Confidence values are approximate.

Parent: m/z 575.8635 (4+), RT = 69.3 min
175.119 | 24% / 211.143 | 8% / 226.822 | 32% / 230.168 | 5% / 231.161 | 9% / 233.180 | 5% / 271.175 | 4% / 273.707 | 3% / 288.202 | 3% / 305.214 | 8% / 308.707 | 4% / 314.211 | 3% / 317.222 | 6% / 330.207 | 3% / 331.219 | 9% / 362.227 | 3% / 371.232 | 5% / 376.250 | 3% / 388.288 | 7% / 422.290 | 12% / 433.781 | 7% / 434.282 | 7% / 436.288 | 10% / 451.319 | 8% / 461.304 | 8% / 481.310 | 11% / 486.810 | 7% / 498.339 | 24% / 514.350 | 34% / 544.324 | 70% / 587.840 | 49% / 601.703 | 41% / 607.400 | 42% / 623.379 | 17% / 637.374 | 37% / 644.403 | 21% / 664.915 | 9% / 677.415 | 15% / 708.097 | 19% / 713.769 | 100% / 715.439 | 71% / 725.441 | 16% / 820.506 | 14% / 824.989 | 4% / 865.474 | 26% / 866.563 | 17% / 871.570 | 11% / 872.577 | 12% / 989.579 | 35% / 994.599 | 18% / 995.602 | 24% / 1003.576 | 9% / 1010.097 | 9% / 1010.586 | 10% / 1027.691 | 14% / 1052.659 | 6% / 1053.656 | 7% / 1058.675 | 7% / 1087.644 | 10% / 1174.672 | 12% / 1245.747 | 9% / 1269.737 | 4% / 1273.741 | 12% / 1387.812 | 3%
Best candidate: [TMTpro]-RLSPLTDSVPK[TMTpro]PLLR
Match probability: 99%
Modified residues: a TMTpro tag on the N-terminus and a TMTpro tag on K11
Molecular formula: C92[13C]14H184N24[15N]4O27
Precursor error: +0.5 ppm
Explained intensity: 56%
Protein match: Mannose-1-phosphate guanyltransferase (Bd1685, Q6MME9)
Position in protein: 132-146
Species: Bdellovibrio bacteriovorus
What each peak is:
175.119,y1
211.143,int PL
231.161,b1++
271.175,y2-NH3
288.202,y2
305.214,whole tag
331.219,b3++
371.232,b4-NH3++
436.288,b5++
481.310,y4-NH3
486.810,b6++
498.339,y4
514.350,y6++
544.324,b7++
587.840,b8++
601.703,b11+++
607.400,y8++
637.374,b9++
644.403,b3-NH3
664.915,y9++
715.439,y10++
820.506,y12++
871.570,b5
872.577,b5 13C
1027.691,y6
1087.644,b7
1174.672,b8
1245.747,a9
1273.741,b9

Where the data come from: Sample origin: Bdellovibrio bacteriovorus HD100. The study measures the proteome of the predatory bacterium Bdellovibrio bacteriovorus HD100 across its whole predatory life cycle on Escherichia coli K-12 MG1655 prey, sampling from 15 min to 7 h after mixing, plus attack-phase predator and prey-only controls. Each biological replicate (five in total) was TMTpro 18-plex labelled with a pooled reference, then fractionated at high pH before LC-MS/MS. Sample details: strain: HD100 and K-12 MG1655; material: cell pellet; genotype: wild type; medium: Ca/HEPES buffer. The digestion used trypsin. Note that the instrument was Orbitrap Fusion Lumos.